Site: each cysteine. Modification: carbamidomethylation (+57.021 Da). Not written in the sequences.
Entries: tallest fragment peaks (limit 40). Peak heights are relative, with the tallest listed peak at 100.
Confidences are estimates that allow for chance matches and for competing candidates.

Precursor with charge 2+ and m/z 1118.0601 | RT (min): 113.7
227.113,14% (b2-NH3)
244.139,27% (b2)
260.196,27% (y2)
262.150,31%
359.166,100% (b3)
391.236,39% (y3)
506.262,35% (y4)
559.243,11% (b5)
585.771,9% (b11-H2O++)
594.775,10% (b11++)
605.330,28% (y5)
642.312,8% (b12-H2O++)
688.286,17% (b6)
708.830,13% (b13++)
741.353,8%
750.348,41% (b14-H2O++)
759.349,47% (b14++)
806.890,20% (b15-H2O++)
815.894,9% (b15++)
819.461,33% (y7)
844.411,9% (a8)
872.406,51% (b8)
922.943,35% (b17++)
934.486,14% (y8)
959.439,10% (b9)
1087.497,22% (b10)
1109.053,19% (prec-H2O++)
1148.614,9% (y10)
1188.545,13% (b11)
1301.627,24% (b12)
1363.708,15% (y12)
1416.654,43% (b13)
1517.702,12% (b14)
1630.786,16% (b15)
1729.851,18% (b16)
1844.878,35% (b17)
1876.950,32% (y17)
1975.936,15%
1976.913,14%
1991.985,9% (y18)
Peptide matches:
  SRDAEEAISQTIDTIVDMIK (confidence 0.99)
Modified residues: none
Calculated mass: 2234.1100 Da
Mass error: -2.0 ppm
Share of listed intensity explained: 93%
Bonds covered: 15 of 19
Protein match: Collagen alpha-1(VI) chain (COL6A1, P12109)
Residues: 221-240
Order taken from the database: S1-R2, A4-E5, A7-I8, I19-K20

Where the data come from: The sample was taken from Homo sapiens. Sample details: material: lung tissue; clinical group: adjacent non-malignant lung tissue; method: nanoLC-MS/MS, Q Exactive Plus, data-dependent, label-free. The fragments were produced by HCD.